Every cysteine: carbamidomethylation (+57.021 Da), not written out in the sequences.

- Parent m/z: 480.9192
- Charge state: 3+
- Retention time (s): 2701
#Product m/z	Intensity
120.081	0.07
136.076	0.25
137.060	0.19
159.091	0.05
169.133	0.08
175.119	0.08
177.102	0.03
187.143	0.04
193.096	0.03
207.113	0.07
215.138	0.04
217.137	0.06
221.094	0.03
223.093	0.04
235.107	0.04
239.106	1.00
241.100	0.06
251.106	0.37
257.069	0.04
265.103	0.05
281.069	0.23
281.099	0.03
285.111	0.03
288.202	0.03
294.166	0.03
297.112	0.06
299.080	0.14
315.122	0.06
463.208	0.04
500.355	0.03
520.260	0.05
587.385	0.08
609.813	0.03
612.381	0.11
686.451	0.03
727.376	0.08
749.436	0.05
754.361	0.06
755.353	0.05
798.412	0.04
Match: IMGQFDHPNIIR, probability 0.60; or something else, probability 0.40
Measured neutral mass: 1439.736 Da
Fragment matches: 175.119 = y1+, 288.202 = y2+, 612.381 = y5+, 749.436 = y6+, 217.137 = a2+, 120.081 = imm. F

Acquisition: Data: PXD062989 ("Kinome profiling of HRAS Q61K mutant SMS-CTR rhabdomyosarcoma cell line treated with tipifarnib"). The biological source of the sample is Homo sapiens. Recorded for this sample: strain: SMS-CTR; material: rhabdomyosarcoma cell line; genotype: HRAS Q61K mutant; extract: multiplexed kinase inhibitor bead enrichment. Digestion was done with trypsin. The mass spectrometer used was Q Exactive HF, with HCD as the fragmentation method.